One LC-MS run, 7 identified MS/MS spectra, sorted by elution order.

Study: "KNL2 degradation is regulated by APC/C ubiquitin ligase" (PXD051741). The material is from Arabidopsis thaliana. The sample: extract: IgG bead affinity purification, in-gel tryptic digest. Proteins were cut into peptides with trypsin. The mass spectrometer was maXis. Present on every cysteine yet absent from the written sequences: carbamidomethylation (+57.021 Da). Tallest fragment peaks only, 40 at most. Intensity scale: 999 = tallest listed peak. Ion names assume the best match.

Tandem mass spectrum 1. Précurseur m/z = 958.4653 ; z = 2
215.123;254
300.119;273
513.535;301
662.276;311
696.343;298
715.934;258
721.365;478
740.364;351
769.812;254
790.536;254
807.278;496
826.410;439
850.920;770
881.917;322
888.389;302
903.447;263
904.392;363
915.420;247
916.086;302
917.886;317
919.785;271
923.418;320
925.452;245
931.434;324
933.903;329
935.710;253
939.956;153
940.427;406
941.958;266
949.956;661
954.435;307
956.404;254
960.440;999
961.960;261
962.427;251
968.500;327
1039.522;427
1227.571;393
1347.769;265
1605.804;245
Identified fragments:
826.410: y7
850.920: y16 2+
949.956: parent-NH3 2+
968.500: y9
1039.522: y10
1227.571: b12
First choice: TNPNSSIYAAAHQQNTAK
How sure: highly likely
Theoretical neutral mass: 1914.9184 Da

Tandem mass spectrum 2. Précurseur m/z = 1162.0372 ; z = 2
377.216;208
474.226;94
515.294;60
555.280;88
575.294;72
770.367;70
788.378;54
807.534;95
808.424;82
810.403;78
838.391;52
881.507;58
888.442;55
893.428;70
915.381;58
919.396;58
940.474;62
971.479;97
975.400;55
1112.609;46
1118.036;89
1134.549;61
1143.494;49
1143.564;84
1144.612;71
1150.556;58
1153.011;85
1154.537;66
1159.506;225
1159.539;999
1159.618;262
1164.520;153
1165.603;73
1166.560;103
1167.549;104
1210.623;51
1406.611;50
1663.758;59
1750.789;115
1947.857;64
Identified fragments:
377.216: y3
474.226: b5
515.294: y5-H2O
555.280: b6-H2O
770.367: b8-H2O
788.378: b8
808.424: y8
971.479: y9
1663.758: y15
1750.789: y16
First choice: TGSVEVSQSFDNTYSSTGVTTR
How sure: highly likely
Theoretical neutral mass: 2322.0612 Da

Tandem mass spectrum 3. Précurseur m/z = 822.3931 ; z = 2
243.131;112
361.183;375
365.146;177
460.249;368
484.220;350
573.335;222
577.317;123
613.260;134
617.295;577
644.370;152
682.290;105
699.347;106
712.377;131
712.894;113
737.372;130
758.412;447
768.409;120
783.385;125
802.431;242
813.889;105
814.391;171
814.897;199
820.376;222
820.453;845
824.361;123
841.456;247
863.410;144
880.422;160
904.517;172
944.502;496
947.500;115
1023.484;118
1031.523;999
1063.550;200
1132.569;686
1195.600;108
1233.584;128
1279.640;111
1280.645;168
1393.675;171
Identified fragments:
361.183: y3
365.146: b3
460.249: y4
573.335: y5
613.260: b5
644.370: y6
682.290: b6-H2O
758.412: y7
813.889: parent-NH3 2+
814.391: parent-NH3 2+ iso1
814.897: parent-NH3 2+ iso2
944.502: y8
1031.523: y9
1132.569: y10
1279.640: y11
1280.645: y11 iso1
1393.675: y12
First choice: YSNFTSWNALVGER
How sure: almost certain
Theoretical neutral mass: 1642.7740 Da

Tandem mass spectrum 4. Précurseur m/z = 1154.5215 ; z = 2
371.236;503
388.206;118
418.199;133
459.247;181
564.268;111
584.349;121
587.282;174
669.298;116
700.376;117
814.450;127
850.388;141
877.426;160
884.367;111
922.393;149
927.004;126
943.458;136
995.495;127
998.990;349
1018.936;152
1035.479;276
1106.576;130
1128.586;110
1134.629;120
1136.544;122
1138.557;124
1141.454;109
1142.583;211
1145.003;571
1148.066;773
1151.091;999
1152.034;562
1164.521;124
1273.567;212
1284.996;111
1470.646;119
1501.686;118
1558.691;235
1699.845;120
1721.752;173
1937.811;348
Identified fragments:
371.236: y3
584.349: y5
587.282: b5
922.393: b8
943.458: y8
1018.936: y17 2+
1035.479: b9
1273.567: y11
1501.686: y13
1558.691: y14
1721.752: y15
1937.811: b17
First choice: TGIWEYGDIQSDDEDNVPVR
How sure: highly likely
Theoretical neutral mass: 2307.0291 Da

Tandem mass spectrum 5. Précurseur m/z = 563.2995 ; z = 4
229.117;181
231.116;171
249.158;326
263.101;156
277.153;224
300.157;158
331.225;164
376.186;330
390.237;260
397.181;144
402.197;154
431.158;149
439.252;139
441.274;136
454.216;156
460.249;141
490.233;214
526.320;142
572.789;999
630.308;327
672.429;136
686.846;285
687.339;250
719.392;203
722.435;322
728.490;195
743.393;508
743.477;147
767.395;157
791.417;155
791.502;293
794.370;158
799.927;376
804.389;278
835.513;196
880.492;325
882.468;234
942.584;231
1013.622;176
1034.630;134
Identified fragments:
263.101: b2
331.225: y2
376.186: b3
390.237: int(LIY)
572.789: y9 2+
630.308: y10 2+
686.846: y11 2+
743.393: y12 2+
791.417: y13-NH3 2+
799.927: y13 2+
804.389: y6
First choice: FDLIYLILDKPDEQTDRR
How sure: almost certain
Theoretical neutral mass: 2249.1692 Da

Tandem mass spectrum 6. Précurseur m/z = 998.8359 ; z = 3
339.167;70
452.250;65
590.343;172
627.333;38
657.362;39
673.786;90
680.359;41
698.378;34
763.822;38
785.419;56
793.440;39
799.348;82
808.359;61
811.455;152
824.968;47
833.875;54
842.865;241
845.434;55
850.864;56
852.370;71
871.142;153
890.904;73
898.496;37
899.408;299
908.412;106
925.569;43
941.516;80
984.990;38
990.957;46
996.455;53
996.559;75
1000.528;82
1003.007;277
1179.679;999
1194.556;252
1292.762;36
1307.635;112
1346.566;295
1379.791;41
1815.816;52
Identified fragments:
590.343: y10 2+
657.362: y5
673.786: b12 2+
763.822: b14-H2O 2+
785.419: y6
799.348: b15-H2O 2+
808.359: b15 2+
824.968: y15 2+
842.865: b16-H2O 2+
898.496: y7
899.408: b8-H2O
908.412: b17 2+
1179.679: y10
1292.762: y11
1346.566: b12
1379.791: y12
1815.816: b17
First choice: AVYHM(ox)PTTENDAPTASIPLALQSLFYK
How sure: highly likely
Theoretical neutral mass: 2993.4845 Da

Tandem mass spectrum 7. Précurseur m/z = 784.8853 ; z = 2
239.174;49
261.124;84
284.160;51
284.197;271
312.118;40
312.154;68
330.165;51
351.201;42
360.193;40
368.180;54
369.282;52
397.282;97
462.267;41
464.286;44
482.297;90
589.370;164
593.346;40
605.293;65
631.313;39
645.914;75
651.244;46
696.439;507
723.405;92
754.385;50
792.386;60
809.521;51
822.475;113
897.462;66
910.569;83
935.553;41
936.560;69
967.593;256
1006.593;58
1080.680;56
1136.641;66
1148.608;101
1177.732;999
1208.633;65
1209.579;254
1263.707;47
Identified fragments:
261.124: b2
360.193: b3
593.346: y4
605.293: y9 2+
1209.579: y9
First choice: YPVPMCDIWFIK
How sure: highly likely
Theoretical neutral mass: 1567.7567 Da